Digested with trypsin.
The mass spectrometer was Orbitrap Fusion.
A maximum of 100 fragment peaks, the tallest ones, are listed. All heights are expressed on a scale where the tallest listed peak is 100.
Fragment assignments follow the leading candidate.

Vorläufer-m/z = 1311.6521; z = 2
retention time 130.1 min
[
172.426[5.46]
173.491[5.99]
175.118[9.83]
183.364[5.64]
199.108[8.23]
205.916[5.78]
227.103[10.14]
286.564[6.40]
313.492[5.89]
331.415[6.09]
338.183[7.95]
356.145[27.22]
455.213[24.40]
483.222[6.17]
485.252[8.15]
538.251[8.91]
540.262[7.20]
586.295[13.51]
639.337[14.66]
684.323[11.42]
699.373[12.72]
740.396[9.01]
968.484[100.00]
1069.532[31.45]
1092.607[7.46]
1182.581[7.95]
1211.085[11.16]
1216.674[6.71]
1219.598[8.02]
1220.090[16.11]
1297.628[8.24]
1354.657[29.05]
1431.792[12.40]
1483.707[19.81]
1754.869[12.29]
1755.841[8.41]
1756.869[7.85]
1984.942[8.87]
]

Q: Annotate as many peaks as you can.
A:
ion	m/z
y1	175.118
int(TP)	199.108
int(PE)	227.103
y2	338.183
int(PEE)	356.145
int(PEEV)	455.213
y3	485.252
b5	540.262
y4	586.295
b6	639.337
int(PEEVTQ)	684.323
y5	699.373
b7	740.396
y8	968.484
y9	1069.532
y22-NH3++	1211.085
y22++	1219.598
y22++ 13C	1220.090
y11	1297.628
y12	1354.657
y13	1483.707
y16	1754.869

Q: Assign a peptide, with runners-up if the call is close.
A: ALPEEVTQGTLEGDITPGDITFYR, almost certain

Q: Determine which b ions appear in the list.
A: b5, b6 and b7.

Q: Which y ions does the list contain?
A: y1, y2, y3, y4, y5, y8, y9, y11, y12, y13, y16 and y22.